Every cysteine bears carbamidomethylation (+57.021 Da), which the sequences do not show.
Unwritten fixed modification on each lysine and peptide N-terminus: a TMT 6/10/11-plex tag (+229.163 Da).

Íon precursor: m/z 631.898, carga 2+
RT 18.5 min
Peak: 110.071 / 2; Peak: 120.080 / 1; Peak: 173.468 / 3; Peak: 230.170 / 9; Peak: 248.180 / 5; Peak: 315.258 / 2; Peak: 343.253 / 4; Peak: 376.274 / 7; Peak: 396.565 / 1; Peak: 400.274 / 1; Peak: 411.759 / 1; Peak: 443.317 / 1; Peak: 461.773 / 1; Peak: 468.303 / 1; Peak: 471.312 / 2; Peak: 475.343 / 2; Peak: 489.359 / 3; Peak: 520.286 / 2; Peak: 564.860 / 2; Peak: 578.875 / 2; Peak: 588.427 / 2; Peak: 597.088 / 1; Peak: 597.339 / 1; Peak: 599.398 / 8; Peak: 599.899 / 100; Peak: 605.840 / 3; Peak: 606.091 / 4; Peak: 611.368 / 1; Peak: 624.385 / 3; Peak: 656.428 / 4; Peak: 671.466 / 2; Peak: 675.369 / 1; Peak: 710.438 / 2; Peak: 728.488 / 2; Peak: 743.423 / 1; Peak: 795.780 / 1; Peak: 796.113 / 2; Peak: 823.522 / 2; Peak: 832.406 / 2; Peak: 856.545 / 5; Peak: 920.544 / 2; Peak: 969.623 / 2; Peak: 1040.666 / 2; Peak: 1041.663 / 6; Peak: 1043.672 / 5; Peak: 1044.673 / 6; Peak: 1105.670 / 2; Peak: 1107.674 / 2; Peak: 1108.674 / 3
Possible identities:
1. LGAGM(ox)VIK (probable)
PTMs: oxidation on M5; Chemical formula: C51[13C]8H105N11[15N]2O14S; Monoisotopic mass: 1261.7834 Da; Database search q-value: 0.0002; Protein match: peptidylprolyl isomerase (CTHT_0048110, G0SAX2); Location: 73-80; Organism: Chaetomium thermophilum; Order taken from the database: G4-M5
Peak annotations:
- 376.274: y1
- 489.359: y2
- 588.427: y3
- 920.544: y7
- 343.253: b1
- 400.274: b2
- 471.312: b3
- 675.369: b5
- 671.466: y4-CH4SO
- 728.488: y5-CH4SO
- 856.545: y7-CH4SO
- 611.368: b5-CH4SO
- 710.438: b6-CH4SO
- 823.522: b7-CH4SO
- 315.258: a1
- 443.317: a3
- 599.899: prec-CH4SO^2
- 230.170: cleaved tag

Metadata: The sample is from Thermochaetoides thermophila. Sample details: strain: CGMCC 3.17990; material: mycelium; medium: CCM medium; time: 3 days growth; temperature: 30, 50 and 55 °C mixed in one TMT set; fraction: 3. The proteins underwent trypsin digestion. Recorded with HCD fragmentation (instrument: Q Exactive Plus).